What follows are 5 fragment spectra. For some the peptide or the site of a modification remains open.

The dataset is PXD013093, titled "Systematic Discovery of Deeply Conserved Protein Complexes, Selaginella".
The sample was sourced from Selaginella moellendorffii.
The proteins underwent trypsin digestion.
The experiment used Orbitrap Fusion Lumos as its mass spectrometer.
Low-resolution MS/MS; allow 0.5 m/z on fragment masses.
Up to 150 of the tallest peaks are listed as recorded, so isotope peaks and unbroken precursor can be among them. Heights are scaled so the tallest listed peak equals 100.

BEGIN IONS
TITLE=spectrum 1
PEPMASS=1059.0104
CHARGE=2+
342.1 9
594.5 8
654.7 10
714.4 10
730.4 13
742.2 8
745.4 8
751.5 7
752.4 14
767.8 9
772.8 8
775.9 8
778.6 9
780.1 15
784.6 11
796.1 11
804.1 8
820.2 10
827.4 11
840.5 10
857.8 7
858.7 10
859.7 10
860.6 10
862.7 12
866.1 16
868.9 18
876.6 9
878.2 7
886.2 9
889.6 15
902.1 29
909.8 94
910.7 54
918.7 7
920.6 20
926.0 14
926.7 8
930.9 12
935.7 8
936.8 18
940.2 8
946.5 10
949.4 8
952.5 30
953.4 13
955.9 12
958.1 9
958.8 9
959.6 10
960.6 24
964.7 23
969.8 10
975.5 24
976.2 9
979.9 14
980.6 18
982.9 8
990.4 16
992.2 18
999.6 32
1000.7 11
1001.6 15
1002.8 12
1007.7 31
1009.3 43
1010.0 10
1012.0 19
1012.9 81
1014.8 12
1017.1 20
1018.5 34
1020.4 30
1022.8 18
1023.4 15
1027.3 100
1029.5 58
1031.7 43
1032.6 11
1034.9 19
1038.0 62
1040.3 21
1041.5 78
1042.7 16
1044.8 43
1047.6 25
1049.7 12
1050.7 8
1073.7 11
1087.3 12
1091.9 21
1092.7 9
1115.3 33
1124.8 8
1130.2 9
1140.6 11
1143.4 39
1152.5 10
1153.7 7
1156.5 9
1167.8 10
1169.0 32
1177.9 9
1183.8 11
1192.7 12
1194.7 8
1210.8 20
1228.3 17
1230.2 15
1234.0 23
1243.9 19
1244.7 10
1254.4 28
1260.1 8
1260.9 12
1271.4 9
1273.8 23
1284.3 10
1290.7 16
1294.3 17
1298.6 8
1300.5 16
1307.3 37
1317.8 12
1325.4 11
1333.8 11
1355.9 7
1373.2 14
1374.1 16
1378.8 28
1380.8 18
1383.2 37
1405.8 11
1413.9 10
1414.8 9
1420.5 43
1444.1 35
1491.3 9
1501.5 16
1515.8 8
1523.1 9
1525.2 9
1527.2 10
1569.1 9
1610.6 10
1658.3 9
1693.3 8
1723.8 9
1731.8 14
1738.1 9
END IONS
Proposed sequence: [Acetyl]-M[Oxidation]EAAAAAAEGNFTGVLVHSGR
Match confidence: 45%
Precursor neutral mass: 2116.006 Da
Peaks accounted for: 745.4 -> b8, 964.7 -> y20^2, 1192.7 -> b12

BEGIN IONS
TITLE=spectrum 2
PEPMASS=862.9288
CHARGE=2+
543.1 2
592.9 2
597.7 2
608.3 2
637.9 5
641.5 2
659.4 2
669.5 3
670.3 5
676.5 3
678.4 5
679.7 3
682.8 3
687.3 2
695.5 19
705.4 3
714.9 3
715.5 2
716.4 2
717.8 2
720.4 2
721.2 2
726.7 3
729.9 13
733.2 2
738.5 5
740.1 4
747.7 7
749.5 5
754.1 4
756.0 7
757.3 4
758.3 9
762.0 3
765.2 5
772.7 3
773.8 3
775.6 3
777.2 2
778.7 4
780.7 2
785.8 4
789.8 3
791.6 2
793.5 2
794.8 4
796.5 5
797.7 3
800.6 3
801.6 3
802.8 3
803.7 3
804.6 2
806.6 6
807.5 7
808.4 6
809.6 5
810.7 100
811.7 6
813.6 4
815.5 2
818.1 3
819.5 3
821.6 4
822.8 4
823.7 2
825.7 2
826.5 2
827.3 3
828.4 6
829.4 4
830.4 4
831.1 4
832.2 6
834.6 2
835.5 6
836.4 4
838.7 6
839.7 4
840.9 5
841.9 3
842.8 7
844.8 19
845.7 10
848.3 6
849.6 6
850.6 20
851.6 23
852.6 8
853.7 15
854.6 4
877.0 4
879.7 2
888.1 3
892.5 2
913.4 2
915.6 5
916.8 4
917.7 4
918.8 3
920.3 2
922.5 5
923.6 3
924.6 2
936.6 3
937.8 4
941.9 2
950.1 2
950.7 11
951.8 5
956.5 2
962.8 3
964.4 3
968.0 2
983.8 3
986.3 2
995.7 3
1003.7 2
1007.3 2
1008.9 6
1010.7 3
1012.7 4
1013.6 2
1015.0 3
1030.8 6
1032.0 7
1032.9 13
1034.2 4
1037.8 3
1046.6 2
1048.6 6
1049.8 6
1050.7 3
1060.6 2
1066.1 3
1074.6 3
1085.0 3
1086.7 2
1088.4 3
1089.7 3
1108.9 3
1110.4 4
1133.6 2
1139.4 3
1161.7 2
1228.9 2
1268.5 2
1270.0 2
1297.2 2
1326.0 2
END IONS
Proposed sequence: TLTDNMVVGVSQGFEK
Match confidence: 90%
Precursor neutral mass: 1723.843 Da
Peaks accounted for: 659.4 -> b6-NH3, 676.5 -> b6, 695.5 -> y6, 775.6 -> b7, 851.6 -> y8, 852.6 -> y8+i, 950.7 -> y9, 951.8 -> y9+i, 1012.7 -> b10-H2O

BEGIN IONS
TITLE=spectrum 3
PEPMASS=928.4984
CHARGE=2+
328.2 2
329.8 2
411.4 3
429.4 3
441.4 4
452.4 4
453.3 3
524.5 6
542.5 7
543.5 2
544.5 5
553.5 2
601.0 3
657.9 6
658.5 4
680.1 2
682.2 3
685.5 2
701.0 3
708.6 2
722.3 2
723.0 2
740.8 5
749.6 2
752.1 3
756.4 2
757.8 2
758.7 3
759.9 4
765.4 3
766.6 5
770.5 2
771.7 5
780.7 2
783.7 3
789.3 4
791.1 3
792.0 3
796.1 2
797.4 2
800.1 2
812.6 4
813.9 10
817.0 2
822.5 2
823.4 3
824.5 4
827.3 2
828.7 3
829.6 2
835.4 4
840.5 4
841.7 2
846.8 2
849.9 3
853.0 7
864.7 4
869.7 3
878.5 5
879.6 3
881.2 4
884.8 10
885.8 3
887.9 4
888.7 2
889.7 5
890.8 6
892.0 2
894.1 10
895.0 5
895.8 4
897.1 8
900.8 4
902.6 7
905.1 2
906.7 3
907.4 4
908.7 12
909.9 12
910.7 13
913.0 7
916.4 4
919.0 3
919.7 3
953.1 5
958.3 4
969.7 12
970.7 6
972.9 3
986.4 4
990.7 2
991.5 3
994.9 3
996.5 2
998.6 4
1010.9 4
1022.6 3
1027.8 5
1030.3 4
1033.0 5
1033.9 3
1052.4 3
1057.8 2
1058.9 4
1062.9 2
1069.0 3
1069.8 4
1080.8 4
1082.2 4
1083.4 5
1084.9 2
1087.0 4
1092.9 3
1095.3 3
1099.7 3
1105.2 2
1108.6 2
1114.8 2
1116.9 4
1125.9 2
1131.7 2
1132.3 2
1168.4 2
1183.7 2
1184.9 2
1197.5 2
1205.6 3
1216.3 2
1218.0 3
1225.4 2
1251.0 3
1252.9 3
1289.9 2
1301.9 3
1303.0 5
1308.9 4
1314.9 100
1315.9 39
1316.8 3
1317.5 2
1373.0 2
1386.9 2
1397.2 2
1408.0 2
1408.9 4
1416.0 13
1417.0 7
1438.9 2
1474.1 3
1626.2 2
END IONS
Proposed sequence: VIDLTPTFGVM[Oxidation]LTSAFK
Match confidence: 99%
From protein: Enoyl reductase (ER) domain-containing protein (SELMODRAFT_99539, D8RRB4) | Precursor neutral mass: 1854.982 Da
Peaks accounted for: 441.4 -> b4, 452.4 -> y4, 524.5 -> b5-H2O, 542.5 -> b5, 543.5 -> b5+i, 553.5 -> y5, 869.7 -> b8-H2O, 969.7 -> y9, 970.7 -> y9+i, 1314.9 -> y12, 1315.9 -> y12+i, 1386.9 -> b13-H2O, 1416.0 -> y13, 1417.0 -> y13+i

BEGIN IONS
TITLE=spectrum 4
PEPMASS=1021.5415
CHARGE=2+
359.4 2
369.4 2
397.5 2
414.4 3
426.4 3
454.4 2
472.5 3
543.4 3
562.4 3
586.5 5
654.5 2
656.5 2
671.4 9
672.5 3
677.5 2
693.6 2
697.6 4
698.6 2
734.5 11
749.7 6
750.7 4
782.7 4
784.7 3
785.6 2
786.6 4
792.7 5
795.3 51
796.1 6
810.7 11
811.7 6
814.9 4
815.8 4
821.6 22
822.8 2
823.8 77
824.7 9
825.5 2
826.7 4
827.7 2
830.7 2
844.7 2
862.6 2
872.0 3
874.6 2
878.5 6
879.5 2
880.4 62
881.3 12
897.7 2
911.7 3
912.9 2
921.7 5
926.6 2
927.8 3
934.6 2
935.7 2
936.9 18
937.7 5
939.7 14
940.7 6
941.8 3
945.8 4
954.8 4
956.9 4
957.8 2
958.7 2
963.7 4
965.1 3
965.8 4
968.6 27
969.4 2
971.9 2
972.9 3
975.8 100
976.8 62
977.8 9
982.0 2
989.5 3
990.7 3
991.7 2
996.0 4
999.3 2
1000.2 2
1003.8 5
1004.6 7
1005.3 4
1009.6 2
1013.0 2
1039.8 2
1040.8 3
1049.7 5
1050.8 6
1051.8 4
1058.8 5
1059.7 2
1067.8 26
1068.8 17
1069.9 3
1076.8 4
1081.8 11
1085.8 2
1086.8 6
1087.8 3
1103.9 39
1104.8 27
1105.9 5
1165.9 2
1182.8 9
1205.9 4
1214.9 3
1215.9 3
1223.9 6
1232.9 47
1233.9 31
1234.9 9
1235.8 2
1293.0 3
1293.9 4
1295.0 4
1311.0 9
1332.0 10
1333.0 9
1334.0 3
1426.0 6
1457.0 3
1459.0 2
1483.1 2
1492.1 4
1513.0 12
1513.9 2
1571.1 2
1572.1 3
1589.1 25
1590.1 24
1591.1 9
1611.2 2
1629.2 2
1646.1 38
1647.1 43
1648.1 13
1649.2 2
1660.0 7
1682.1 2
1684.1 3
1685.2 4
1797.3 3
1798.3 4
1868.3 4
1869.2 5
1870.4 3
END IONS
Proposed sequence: LGLIGPC[Carbamidomethyl]VEQPEYNLLAR
Match confidence: 99%
From protein: Probable voltage-gated potassium channel subunit beta (SELMODRAFT_231617, D8RAQ6) | Precursor neutral mass: 2041.068 Da
Peaks accounted for: 359.4 -> y3, 397.5 -> b4, 472.5 -> y4, 586.5 -> y5, 693.6 -> b7-H2O, 749.7 -> y6, 782.7 -> a8, 792.7 -> b8-H2O, 795.3 -> y13^2, 810.7 -> b8, 811.7 -> b8+i, 823.8 -> y14^2, 880.4 -> y15^2, 911.7 -> a9, 921.7 -> b9-H2O, 936.9 -> y16^2, 939.7 -> b9, 940.7 -> b9+i, 975.8 -> y8, 976.8 -> y8+i, 1039.8 -> a10, 1049.7 -> b10-H2O, 1050.8 -> b10-NH3, 1051.8 -> b10-NH3+i, 1067.8 -> b10, 1068.8 -> b10+i, 1085.8 -> y9-H2O, 1086.8 -> y9-NH3, 1087.8 -> y9-NH3+i, 1103.9 -> y9, 1104.8 -> y9+i, 1214.9 -> y10-H2O, 1232.9 -> y10, 1233.9 -> y10+i, 1293.9 -> b12, 1295.0 -> b12+i, 1332.0 -> y11, 1333.0 -> y11+i, 1457.0 -> b13, 1589.1 -> y13, 1590.1 -> y13+i, 1646.1 -> y14, 1647.1 -> y14+i, 1684.1 -> b15, 1685.2 -> b15+i, 1797.3 -> b16, 1798.3 -> b16+i, 1868.3 -> b17, 1869.2 -> b17+i

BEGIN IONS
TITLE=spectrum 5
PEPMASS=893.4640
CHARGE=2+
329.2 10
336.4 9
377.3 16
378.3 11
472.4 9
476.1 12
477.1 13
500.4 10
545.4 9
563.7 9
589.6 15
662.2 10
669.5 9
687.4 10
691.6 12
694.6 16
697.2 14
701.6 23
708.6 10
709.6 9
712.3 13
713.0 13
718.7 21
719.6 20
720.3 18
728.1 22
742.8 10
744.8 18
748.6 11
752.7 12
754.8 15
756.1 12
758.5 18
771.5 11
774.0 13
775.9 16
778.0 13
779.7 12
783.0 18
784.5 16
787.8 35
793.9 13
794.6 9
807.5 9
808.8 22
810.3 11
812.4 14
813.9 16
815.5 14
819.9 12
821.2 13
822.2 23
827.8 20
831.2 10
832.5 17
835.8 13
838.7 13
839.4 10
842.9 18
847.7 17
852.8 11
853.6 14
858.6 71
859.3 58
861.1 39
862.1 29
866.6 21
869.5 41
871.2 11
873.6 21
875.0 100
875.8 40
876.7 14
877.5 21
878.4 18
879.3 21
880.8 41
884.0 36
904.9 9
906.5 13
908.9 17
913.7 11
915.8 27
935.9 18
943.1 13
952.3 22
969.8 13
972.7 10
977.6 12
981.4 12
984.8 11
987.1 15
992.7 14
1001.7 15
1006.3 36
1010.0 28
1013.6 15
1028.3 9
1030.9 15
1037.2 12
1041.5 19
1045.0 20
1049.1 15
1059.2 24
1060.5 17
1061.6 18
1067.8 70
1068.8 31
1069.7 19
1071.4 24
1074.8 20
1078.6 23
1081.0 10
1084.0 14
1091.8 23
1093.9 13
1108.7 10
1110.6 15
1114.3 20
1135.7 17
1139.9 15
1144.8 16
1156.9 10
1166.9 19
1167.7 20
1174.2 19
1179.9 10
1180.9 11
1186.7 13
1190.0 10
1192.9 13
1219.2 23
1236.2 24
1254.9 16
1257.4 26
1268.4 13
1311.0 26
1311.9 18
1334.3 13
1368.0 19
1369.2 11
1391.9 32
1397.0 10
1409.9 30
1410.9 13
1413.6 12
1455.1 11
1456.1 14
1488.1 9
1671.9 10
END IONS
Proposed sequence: AFISGGSVSDLYLVMAR
Match confidence: 90%
Precursor neutral mass: 1784.913 Da
Peaks accounted for: 377.3 -> y3, 589.6 -> y5, 701.6 -> b8-H2O, 752.7 -> y6, 884.0 -> prec-H2O^2, 1067.8 -> y9, 1068.8 -> y9+i, 1166.9 -> y10, 1311.0 -> y12 or b13, 1368.0 -> y13, 1369.2 -> y13+i, 1391.9 -> b14-H2O, 1409.9 -> b14, 1410.9 -> b14+i, 1455.1 -> y14